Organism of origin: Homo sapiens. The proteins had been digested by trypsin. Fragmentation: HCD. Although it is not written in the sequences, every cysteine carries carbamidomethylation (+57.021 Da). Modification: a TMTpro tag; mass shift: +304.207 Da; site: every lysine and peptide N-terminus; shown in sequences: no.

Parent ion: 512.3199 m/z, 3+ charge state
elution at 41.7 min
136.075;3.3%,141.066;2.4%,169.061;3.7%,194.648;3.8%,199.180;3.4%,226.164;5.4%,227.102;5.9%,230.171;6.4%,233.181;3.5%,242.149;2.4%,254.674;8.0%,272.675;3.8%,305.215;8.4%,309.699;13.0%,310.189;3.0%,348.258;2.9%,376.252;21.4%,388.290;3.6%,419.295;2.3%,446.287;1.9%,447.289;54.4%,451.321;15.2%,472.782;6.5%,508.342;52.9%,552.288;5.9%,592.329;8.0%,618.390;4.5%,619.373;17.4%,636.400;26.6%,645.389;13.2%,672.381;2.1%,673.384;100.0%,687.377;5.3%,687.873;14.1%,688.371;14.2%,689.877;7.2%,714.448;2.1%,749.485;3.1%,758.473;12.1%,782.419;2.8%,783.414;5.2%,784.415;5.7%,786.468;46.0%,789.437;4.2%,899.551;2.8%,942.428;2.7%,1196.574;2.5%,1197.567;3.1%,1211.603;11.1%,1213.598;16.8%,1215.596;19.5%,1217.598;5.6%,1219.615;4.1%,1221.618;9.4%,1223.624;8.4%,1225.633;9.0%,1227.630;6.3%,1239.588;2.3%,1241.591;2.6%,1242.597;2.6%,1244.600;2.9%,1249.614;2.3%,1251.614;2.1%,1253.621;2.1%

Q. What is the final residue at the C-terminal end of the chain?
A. Lysine [K].

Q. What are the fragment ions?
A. [(226.164, "y1++"), (227.102, "internal PE"), (242.149, "internal IQ"), (254.674, "y2++"), (305.215, "intact tag"), (310.189, "y3-NH3++"), (348.258, "a1+"), (376.252, "b1+"), (419.295, "a2+"), (447.289, "b2+"), (451.321, "y1+"), (508.342, "y2+"), (618.390, "y3-H2O+"), (619.373, "y3-NH3+"), (636.400, "y3+"), (645.389, "a4+"), (673.384, "b4+"), (749.485, "y4+"), (758.473, "a5+"), (786.468, "b5+"), (899.551, "b6+")]

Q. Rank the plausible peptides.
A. AAPELIQGK (0.99)

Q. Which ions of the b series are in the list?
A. b1, b2, b4, b5 and b6.

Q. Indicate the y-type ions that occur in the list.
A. y1, y2, y3 and y4.